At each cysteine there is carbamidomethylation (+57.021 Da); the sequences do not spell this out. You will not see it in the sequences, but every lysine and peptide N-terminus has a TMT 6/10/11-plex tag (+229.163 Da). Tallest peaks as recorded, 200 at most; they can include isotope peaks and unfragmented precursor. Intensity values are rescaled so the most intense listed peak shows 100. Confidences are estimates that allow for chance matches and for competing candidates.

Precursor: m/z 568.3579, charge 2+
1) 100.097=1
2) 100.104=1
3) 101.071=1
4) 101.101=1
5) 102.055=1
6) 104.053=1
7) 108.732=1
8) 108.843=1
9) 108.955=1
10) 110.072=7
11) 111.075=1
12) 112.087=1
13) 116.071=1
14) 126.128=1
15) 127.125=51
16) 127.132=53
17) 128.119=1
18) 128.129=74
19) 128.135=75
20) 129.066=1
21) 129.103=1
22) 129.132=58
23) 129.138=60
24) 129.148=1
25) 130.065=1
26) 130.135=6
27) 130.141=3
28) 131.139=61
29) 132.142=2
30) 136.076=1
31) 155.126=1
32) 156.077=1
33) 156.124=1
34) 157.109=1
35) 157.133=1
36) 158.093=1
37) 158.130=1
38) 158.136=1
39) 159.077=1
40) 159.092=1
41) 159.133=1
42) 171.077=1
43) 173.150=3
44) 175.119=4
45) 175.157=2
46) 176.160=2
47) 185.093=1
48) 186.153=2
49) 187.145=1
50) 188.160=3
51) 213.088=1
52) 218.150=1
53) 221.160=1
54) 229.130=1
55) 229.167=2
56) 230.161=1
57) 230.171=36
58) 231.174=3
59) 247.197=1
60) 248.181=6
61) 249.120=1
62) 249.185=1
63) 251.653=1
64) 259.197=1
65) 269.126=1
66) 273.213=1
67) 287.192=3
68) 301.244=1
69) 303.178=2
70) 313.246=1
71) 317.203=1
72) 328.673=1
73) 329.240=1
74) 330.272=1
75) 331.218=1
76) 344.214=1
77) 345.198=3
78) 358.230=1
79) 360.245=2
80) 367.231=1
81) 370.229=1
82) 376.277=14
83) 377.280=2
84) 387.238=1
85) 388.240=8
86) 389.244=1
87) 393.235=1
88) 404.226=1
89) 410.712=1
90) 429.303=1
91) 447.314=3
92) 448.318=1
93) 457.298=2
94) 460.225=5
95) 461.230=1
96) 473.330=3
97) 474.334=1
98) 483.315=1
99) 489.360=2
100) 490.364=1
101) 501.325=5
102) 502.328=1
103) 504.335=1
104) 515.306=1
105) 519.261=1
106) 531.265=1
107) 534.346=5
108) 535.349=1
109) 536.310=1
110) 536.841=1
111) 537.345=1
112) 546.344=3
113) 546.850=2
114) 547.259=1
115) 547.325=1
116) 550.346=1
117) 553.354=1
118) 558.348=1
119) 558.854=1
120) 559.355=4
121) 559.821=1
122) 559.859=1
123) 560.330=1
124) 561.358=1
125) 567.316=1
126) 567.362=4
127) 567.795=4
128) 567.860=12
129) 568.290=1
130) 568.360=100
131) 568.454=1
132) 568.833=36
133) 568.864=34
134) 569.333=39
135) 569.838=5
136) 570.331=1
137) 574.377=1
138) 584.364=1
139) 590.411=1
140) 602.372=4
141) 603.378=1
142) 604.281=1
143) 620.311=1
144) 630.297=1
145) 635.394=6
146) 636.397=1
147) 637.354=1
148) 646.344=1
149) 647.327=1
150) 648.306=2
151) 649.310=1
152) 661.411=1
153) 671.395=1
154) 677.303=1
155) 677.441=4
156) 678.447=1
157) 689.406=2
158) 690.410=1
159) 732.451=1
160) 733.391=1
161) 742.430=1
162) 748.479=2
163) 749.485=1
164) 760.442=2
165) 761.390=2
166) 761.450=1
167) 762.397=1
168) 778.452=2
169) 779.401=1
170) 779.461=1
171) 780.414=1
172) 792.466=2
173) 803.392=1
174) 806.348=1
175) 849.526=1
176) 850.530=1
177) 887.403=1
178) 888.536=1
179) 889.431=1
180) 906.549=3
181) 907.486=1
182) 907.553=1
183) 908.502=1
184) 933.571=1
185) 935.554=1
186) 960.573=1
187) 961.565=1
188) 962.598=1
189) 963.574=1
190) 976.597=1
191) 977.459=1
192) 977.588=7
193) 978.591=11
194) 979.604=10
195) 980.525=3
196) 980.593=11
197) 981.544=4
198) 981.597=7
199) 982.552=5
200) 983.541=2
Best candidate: GTITSAK - very strong
Chemical formula: C44[13C]8H92N10[15N]2O15; Bonds covered: 6 of 6; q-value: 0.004; Specificity: one end was not made by the enzyme; Order not shown by the fragments: none
Annotation:
| m/z | ion |
|---|---|
| 376.277 | y1 +K |
| 447.314 | y2 +A |
| 534.346 | y3 +S |
| 635.394 | y4 +T |
| 748.479 | y5 +I |
| 849.526 | y6 +T |
| 287.192 | b1 +G |
| 388.240 | b2 +T |
| 501.325 | b3 +I |
| 602.372 | b4 +T |
| 689.406 | b5 +S |
| 760.442 | b6 +A |
| 429.303 | y2-H2O |
| 370.229 | b2-H2O |
| 483.315 | b3-H2O |
| 584.364 | b4-H2O |
| 671.395 | b5-H2O |
| 742.430 | b6-H2O |
| 259.197 | a1 |
| 360.245 | a2 |
| 473.330 | a3 |
| 574.377 | a4 |
| 661.411 | a5 |
| 732.451 | a6 |
| 559.355 | prec-H2O++ |
| 568.360 | prec++ |
| 230.171 | cleaved tag |
| 126.128 | reporter ion |
| 127.125 | reporter ion |
| 127.132 | reporter ion |
| 128.129 | reporter ion |
| 128.135 | reporter ion |
| 129.132 | reporter ion |
| 129.138 | reporter ion |
| 130.135 | reporter ion |
| 130.141 | reporter ion |
| 131.139 | reporter ion |
| 132.142 | reporter ion 13C |
| 231.174 | cleaved tag 13C |
| 377.280 | y1 13C |
| 389.244 | b2 13C |
| 448.318 | y2 13C |
| 474.334 | a3 13C |
| 502.328 | b3 13C |
| 535.349 | y3 13C |
| 559.859 | prec-H2O++ 13C |
| 568.864 | prec++ 13C |
| 603.378 | b4 13C |
| 636.397 | y4 13C |
| 690.410 | b5 13C |
| 749.485 | y5 13C |
| 761.450 | b6 13C |
| 850.530 | y6 13C |

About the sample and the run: The material is from Oreochromis niloticus niloticus. Digestion: trypsin. How were the spectra acquired? On Q Exactive, using HCD.